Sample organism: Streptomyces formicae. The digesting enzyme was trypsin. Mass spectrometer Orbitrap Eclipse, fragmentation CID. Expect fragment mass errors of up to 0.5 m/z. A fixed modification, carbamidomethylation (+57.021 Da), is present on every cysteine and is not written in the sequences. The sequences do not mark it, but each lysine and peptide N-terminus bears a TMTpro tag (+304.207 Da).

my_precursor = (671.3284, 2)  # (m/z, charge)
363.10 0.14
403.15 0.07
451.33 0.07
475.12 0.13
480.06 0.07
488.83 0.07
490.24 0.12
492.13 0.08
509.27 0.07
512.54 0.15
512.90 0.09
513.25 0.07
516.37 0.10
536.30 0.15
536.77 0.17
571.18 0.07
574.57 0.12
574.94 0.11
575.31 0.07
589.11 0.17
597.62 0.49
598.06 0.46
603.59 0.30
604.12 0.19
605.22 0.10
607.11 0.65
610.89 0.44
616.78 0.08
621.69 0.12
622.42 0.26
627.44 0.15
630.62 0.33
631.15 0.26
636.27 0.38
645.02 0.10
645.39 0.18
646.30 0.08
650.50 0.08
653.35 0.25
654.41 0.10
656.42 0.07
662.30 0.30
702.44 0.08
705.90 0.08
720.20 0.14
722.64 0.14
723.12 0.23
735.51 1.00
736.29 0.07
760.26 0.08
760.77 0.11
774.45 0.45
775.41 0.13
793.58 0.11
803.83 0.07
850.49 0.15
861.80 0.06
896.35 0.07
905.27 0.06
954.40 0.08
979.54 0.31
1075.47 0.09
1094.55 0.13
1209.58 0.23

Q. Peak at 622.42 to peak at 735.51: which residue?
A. Difference 113.09, in line with leucine or isoleucine (L/I) (residue mass 113.08).

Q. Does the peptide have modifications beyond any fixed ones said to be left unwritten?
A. None to report.

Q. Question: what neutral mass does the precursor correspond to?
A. The value is 1340.642 Da, the product of (m/z − 1.00728) and 2.

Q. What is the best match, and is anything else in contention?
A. GFLIDEDDN, probability 99%

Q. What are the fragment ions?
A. y3+ at 363.10, y4-NH3+ at 475.12, y4+ at 492.13, b2+ at 509.27, y5+ at 607.11, b3+ at 622.42, p-H2O++ at 662.30, y6+ at 720.20, b4+ at 735.51, b5+ at 850.49, b6+ at 979.54, b7+ at 1094.55, b8+ at 1209.58

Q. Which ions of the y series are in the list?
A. y3, y4, y5 and y6.

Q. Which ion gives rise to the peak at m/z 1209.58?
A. m/z 1209.58: b8+, the first 8 residues (GFLIDEDD), charge 1+.

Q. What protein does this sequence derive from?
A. Cell wall synthesis protein Wag31 (KY5_2057c, A0A291Q6F7), residues 362 to 370 (shared; other genes: 1).